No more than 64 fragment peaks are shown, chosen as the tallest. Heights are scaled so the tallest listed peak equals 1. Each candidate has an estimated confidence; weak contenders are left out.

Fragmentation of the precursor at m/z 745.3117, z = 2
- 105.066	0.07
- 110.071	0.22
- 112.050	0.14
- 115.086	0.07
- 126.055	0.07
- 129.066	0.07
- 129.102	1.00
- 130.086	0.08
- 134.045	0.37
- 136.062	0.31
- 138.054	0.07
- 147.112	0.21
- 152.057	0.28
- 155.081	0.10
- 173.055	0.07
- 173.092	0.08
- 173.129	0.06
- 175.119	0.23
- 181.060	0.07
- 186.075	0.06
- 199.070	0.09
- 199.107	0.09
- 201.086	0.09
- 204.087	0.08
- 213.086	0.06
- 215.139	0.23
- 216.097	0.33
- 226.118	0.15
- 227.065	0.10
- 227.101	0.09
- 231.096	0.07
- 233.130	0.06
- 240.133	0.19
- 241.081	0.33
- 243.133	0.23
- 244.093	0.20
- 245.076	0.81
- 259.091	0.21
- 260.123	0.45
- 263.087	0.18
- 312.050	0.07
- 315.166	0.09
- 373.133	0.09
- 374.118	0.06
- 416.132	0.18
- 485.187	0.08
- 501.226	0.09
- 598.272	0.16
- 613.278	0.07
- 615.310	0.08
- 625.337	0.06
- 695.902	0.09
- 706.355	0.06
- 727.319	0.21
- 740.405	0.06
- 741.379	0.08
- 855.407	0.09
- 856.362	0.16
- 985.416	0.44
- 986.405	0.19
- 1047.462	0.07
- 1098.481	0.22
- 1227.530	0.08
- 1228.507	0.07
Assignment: GDAEKPEEELEED (99%)
Mods: none
Theoretical neutral mass: 1488.6104 Da
Error: -1.0 ppm
Matched intensity: 34%
Cleavages seen: 11 of 12
Observed mass: 1488.609 Da
Order not shown by the fragments: G1-D2
Ions assigned:
- 105.066	0.07 = ?
- 110.071	0.22 = ?
- 112.050	0.14 = ?
- 115.086	0.07 = ?
- 126.055	0.07 = ?
- 129.066	0.07 = ?
- 129.102	1.00 = ?
- 130.086	0.08 = ?
- 134.045	0.37 = y1+
- 136.062	0.31 = ?
- 138.054	0.07 = ?
- 147.112	0.21 = ?
- 152.057	0.28 = ?
- 155.081	0.10 = ?
- 173.055	0.07 = b2+
- 173.092	0.08 = ?
- 173.129	0.06 = ?
- 175.119	0.23 = ?
- 181.060	0.07 = ?
- 186.075	0.06 = ?
- 199.070	0.09 = ?
- 199.107	0.09 = ?
- 201.086	0.09 = ?
- 204.087	0.08 = ?
- 213.086	0.06 = ?
- 215.139	0.23 = ?
- 216.097	0.33 = a3+
- 226.118	0.15 = ?
- 227.065	0.10 = ?
- 227.101	0.09 = ?
- 231.096	0.07 = ?
- 233.130	0.06 = ?
- 240.133	0.19 = ?
- 241.081	0.33 = ?
- 243.133	0.23 = ?
- 244.093	0.20 = b3+
- 245.076	0.81 = y2-H2O+
- 259.091	0.21 = ?
- 260.123	0.45 = ?
- 263.087	0.18 = y2+
- 312.050	0.07 = ?
- 315.166	0.09 = ?
- 373.133	0.09 = b4+
- 374.118	0.06 = y3-H2O+
- 416.132	0.18 = ?
- 485.187	0.08 = int. PEEE
- 501.226	0.09 = b5+
- 598.272	0.16 = b6+
- 613.278	0.07 = ?
- 615.310	0.08 = ?
- 625.337	0.06 = ?
- 695.902	0.09 = ?
- 706.355	0.06 = ?
- 727.319	0.21 = b7+
- 740.405	0.06 = ?
- 741.379	0.08 = ?
- 855.407	0.09 = ?
- 856.362	0.16 = b8+
- 985.416	0.44 = b9+
- 986.405	0.19 = ?
- 1047.462	0.07 = ?
- 1098.481	0.22 = b10+
- 1227.530	0.08 = b11+
- 1228.507	0.07 = y10-H2O+

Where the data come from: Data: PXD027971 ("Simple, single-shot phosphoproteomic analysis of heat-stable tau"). Species in the dataset: Macaca mulatta and Rattus norvegicus. Experimental condition: material: dorsolateral prefrontal cortex; time: 19.5 years of age; age group: aged, low tau phosphorylation; extract: heat-stable fraction, TiO2 phosphopeptide enrichment. Enzymatic digestion was performed using trypsin. Instrument for these spectra: Q Exactive.